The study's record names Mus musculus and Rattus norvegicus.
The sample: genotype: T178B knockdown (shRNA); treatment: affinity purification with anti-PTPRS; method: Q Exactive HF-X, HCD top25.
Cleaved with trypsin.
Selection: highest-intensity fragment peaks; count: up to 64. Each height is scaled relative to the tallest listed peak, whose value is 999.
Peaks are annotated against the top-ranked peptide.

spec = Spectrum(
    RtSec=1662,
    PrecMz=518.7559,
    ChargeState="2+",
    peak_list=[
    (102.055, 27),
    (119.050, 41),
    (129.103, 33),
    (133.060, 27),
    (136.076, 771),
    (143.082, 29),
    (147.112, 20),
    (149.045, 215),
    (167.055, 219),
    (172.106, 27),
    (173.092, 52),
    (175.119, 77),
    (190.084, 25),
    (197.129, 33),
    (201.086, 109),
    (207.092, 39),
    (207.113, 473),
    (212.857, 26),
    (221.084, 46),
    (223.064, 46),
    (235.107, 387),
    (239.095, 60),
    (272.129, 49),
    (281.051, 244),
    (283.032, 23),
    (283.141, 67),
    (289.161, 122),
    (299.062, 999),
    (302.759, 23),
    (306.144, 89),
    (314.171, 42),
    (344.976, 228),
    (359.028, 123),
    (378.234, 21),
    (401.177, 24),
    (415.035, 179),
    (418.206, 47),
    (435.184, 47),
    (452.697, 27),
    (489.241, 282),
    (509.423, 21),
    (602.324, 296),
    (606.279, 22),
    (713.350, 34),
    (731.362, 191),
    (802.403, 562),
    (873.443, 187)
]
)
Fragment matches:
m/z 175.119: y1
m/z 289.161: y2
m/z 418.206: y3
m/z 489.241: y4
m/z 602.324: y5
m/z 731.362: y6
m/z 802.403: y7
m/z 873.443: y8
m/z 235.107: b2
m/z 306.144: b3
m/z 435.184: b4
m/z 401.177: y3-17
m/z 713.350: y6-18
m/z 207.113: a2
m/z 143.082: int. AA
m/z 173.092: int. AE-28
m/z 201.086: int. AE
m/z 314.171: int. AEI
m/z 102.055: imm E
m/z 136.076: imm Y
Candidate peptides:
1. YAAEIAENR (firm, 99%)
Modifications: none
Chemical formula: C44H69N13O16
Calculated monoisotopic mass: 1035.4985 Da
Mass error: -1.2 ppm
Backbone bonds with an ion: 8 of 8
Residues the ladder does not order: none